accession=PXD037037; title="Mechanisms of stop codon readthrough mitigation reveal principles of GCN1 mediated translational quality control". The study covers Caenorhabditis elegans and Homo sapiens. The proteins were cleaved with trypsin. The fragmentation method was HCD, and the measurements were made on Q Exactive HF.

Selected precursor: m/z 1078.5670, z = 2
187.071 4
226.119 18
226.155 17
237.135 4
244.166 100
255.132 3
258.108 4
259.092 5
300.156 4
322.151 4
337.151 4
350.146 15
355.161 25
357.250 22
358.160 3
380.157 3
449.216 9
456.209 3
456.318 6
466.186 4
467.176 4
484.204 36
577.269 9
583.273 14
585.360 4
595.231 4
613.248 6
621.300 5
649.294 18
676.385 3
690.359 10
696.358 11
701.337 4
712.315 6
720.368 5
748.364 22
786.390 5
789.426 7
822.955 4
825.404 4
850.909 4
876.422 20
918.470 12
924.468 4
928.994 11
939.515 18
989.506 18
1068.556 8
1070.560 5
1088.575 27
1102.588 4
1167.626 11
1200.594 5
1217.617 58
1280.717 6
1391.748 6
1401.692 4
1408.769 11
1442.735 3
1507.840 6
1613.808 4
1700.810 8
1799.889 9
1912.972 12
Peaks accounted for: 187.071 b2, 226.119 internal PQ, 226.155 y2-H2O, 237.135 internal HV, 244.166 y2, 258.108 internal QE, 259.092 internal EE, 300.156 b3, 337.151 internal EPQ-H2O, 350.146 internal PDH, 355.161 internal EPQ, 357.250 y3, 358.160 internal EEV, 449.216 internal PDHV, 456.318 y4, 484.204 internal EPQE, 577.269 internal PDHVQ, 583.273 internal PQEEV, 585.360 y5, 621.300 a6, 649.294 b6, 690.359 internal PDHVQI, 696.358 internal PQEEVL, 720.368 a7, 748.364 b7, 786.390 b14++, 822.955 y14++, 850.909 b15++, 876.422 b8, 928.994 y16++, 939.515 y8, 989.506 b9, 1068.556 y9, 1070.560 b10-H2O, 1088.575 b10, 1167.626 y10, 1200.594 b11-NH3, 1217.617 b11, 1280.717 y11, 1391.748 y12-NH3, 1408.769 y12, 1442.735 b13, 1507.840 y13, 1700.810 b15, 1799.889 b16, 1912.972 b17
Likeliest peptide: N[Deamidated]ALPDHVQIVEPQEEVLPK - 98%
Elemental formula: C96H154N24O32
Mass error: +1.6 ppm
Intensity explained: 88%
Source protein: Small ribosomal subunit protein uS3 (rps-3, P48152)
Position in protein: 204-222
Taxon: Caenorhabditis elegans
Neutral mass: 2155.119 Da
Stretches of unproven order: N1-A2, P4-D5, P12-Q13, P18-K19